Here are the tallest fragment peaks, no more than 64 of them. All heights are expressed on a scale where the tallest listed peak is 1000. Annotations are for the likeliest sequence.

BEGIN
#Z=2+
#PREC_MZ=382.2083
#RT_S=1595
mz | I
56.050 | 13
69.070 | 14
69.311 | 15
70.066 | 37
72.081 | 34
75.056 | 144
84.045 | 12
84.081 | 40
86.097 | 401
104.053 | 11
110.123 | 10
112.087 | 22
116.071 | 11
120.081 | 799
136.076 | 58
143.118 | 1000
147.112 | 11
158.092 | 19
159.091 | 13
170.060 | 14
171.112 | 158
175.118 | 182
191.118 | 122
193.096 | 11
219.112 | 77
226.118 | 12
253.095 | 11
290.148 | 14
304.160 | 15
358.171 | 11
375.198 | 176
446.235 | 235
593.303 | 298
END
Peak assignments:
m/z 175.12: y1+ +R
m/z 304.16: y2+ +E
m/z 375.20: y3+ +A
m/z 446.24: y4+ +A
m/z 593.30: y5+ +F
m/z 171.11: b2+ +GI
m/z 158.09: y1-NH3+
m/z 358.17: y3-NH3+
m/z 143.12: a2+
m/z 191.12: int(FA-CO)
m/z 219.11: int(FA)
m/z 290.15: int(FAA)
m/z 84.05: imm(E-H2O)
m/z 86.10: imm(L/I)
m/z 112.09: imm(R-NH3)
m/z 120.08: imm(F)
Potential peptides:
1. GIFAAER (confidence 0.55)
2. AVFAAER (confidence 0.40)
Another sequence also explains some of the peaks.
Precursor neutral mass: 762.402 Da

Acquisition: The sample was obtained from Escherichia coli. The sample: run type: fraction series; material: cells; pool: peptides of all growth temperatures (37°C and 42°C); extract: high pH reversed-phase peptide fraction. The sample was digested using trypsin. Instrument | Q Exactive.